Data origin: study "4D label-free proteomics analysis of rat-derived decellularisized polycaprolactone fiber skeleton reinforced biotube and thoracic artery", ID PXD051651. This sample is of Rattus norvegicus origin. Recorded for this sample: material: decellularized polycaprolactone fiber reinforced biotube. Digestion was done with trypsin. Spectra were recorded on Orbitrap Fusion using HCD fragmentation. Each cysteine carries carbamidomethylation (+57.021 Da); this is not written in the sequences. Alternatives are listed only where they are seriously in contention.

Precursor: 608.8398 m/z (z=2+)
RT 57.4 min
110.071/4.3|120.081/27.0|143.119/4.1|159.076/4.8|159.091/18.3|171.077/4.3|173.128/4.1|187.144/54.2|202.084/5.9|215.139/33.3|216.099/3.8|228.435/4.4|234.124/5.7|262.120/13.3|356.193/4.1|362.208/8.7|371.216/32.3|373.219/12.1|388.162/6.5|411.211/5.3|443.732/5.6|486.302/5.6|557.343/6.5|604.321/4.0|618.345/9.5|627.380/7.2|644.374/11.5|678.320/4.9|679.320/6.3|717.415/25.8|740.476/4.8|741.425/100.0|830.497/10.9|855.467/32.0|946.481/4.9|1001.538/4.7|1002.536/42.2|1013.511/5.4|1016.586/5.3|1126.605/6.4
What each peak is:
741.425 → y7
187.144 → a2
1002.536 → y9
215.139 → b2
371.216 → y7^2+
855.467 → y8
120.081 → immonium F
262.120 → int. FN
373.219 → y3
644.374 → y6
362.208 → b3
557.343 → y5
234.124 → int. FN-CO
486.302 → y4
159.076 → int. SA
356.193 → y3-NH3
Call: TLFNPSALPTR
Chance of being right: 99%
Precursor mass error: +3.2 ppm | Backbone bonds with an ion: 7 of 10 | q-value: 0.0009